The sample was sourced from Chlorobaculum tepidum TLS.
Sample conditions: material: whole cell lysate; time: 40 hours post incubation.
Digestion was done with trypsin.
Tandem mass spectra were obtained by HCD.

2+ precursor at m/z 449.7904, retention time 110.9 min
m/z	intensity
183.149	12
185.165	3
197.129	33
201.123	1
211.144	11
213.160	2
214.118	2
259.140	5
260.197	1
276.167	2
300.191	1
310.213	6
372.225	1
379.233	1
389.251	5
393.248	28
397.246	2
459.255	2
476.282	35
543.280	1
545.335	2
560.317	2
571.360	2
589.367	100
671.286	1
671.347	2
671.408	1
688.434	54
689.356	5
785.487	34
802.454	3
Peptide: IPVISLTR
Match confidence: 0.99
Modifications: none
Organism: Chlorobaculum tepidum
Order taken from the database: T7-R8
Peak labels:
ion	m/z
y2	276.167
y3	389.251
y4	476.282
y5	589.367
y6	688.434
y7	785.487
y7(2+)	393.248
b2	211.144
b3	310.213
y2-NH3	259.140
y3-NH3	372.225
y4-NH3	459.255
y5-H2O	571.360
y6-NH3	671.408
a2	183.149
internal VI-CO	185.165
internal PV	197.129
internal IS	201.123
internal VI	213.160
internal VIS	300.191
internal PVIS	397.246